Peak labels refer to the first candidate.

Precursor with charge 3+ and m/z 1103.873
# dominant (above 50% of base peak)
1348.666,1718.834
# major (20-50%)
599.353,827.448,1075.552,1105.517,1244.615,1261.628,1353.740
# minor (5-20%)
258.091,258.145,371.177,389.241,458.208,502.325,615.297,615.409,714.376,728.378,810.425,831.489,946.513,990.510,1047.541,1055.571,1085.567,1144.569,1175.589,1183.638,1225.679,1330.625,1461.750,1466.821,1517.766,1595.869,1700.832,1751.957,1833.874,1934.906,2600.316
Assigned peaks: {"y3 +LEK": 389.241, "y4 +L": 502.325, "y5 +L": 615.409, "y7 +SE": 831.489, "y8 +D": 946.513, "y9 +E": 1075.552, "y10 +W": 1261.628, "y11 +S": 1348.666, "y12 +L": 1461.750, "y14 +PC[+57.0215]": 1718.834, "y15 +D": 1833.874, "y16 +T": 1934.906, "b7": 728.378, "b8 +V": 827.448, "b9 +Y": 990.510, "b10 +G": 1047.541, "b11 +Q": 1175.589, "y2-H2O": 258.145, "y14-H2O": 1700.832, "b8-NH3": 810.425, "b12-H2O": 1244.615, "PC[+57.0215] internal": 258.091, "PC[+57.0215]L internal": 371.177, "PC[+57.0215]LS internal": 458.208}
Best hit: IVAGQQMVYGQSITDPC[+57.0215]LSWEDSELLLEK, 99%
Modified residues: carbamidomethylation on C17
Chemical formula: C145H229N35O49S2
Theoretical neutral mass: 3308.5945 Da
Intensity explained: 69%
Cleavages seen: 17 of 28
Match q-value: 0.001
Residues whose order the peaks leave open: I1-M7, S12-I13, P16-C17, S23-E24, L27-K29

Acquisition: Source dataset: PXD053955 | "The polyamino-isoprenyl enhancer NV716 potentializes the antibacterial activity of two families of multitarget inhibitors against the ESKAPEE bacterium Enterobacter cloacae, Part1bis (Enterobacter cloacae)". The origin of the sample is Enterobacter cloacae. Cleaved with trypsin. The spectra were recorded on Q Exactive Plus. Peaks come from MaxQuant's processed lists, in which most multiply charged fragments are given as 1+.